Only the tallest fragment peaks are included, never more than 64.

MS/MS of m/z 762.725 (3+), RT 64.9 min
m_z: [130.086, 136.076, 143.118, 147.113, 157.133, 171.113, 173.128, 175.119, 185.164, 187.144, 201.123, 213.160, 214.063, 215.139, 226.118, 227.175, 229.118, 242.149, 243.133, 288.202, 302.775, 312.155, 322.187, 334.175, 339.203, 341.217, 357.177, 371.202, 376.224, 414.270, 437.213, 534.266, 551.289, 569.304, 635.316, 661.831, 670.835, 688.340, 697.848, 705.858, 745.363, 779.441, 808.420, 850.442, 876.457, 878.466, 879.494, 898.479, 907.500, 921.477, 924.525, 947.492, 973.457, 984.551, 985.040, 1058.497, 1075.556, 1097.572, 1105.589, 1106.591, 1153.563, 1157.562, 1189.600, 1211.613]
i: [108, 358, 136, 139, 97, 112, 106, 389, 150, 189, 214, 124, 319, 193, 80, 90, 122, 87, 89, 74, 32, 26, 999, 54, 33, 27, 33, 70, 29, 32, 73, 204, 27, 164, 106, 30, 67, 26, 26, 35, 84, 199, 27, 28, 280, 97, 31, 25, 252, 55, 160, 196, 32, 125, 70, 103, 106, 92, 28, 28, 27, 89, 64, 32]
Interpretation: VDRPTPLQW[Trp->Kynurenin]NQAIQTPDFR
ID confidence: 90%
Modified residues: oxidation to kynurenine on W9
Formula: C101H156N30O31
Intensity explained: 48%
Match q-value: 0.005
Measured neutral mass: 2285.153 Da
Stretches of unproven order: V1-R3, P4-T5, P6-L7, I13-Q14
Annotation:
  322.187 y(2)
  175.119 y(1)
  876.457 y(7)
  907.500 b(8)
  534.266 y(4)
  779.441 b(7)
  947.492 y(8)
  569.304 b(5)
  635.316 y(5)
  1075.556 y(9)
  1097.572 b(9)
  242.149 LQ internal
  745.363 y(6)-H2O
  226.118 b(4)-NH3 2+
  437.213 y(3)
  371.202 b(3)
  1189.600 y(10)
  705.858 b(12) 2+
  339.203 PLQ internal
  1211.613 b(10)
  661.831 b(11)-NH3 2+
  551.289 b(5)-H2O

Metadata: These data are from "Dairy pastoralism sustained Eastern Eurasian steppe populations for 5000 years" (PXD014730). Recorded for this sample: organism: Homo sapiens (ancient); material: dental calculus; extract: demineralized, SP3 protein extraction. Proteolytic enzyme: trypsin. What were the spectra measured on? Q Exactive.